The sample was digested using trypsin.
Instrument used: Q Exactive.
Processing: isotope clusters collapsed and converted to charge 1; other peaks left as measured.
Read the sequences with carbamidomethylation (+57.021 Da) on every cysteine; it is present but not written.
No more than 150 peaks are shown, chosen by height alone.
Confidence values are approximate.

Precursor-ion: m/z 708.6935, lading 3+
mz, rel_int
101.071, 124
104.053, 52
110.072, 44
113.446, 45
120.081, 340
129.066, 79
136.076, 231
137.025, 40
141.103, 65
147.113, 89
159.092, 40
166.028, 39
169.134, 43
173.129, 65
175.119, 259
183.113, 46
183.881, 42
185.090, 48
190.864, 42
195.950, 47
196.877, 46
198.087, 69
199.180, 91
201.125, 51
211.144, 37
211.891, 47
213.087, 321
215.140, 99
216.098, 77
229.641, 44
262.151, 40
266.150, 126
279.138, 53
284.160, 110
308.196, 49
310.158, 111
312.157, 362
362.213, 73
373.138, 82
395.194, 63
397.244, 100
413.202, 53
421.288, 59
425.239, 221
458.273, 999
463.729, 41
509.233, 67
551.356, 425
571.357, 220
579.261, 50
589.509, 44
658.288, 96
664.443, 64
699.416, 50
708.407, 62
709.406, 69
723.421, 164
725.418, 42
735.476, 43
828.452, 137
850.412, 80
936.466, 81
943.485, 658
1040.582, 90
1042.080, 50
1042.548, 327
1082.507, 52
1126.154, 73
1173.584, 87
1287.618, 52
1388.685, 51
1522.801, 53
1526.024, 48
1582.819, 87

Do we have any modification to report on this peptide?
Yes. Modification entry: cyclisation to pyroglutamate on the N-terminus.

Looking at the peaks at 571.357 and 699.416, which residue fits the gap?
The gap amounts to 128.059; the matching residue is glutamine (Q) at residue mass 128.059.

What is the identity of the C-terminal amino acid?
Arginine, symbol R.

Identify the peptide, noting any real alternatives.
[-17.0265]-QSLLPDVTNMVDEQLPVSR (prob. 0.99)

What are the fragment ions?
immonium Q (101.07); immonium M (104.05); internal SL-CO (173.13); y(1) (175.12); internal SL-H2O (183.11); internal PD-CO (185.09); internal TN-H2O (198.09); internal SL (201.13); internal LP (211.14); internal PD (213.09); internal TN (216.10); y(4)++ (229.64); y(2) (262.15); a(3) (284.16); b(3) (312.16); internal DEQ (373.14); a(4) (397.24); internal PDVT (413.20); b(4) (425.24); y(4) (458.27); y(8)-NH3++ (463.73); y(5) (571.36); internal PDVTNM (658.29); y(6) (699.42); y(7) (828.45); y(15)++ (850.41); y(8) (943.49); y(9) (1042.55); b(10) (1082.51); y(10) (1173.58); y(11) (1287.62); y(12) (1388.69)

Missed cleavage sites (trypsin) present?
Missed sites: 0.

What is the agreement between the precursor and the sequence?
The deviation from the calculated m/z of 708.6929 is +0.8 ppm.

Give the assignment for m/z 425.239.
The m/z 425.239 peak is b(4), meaning the first 4 residues (QSLL), charge 1+.

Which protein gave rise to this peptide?
Golgi reassembly stacking protein (GRASP homologue), putative (Tb11.02.0260, Q386P4), residues 464 to 482.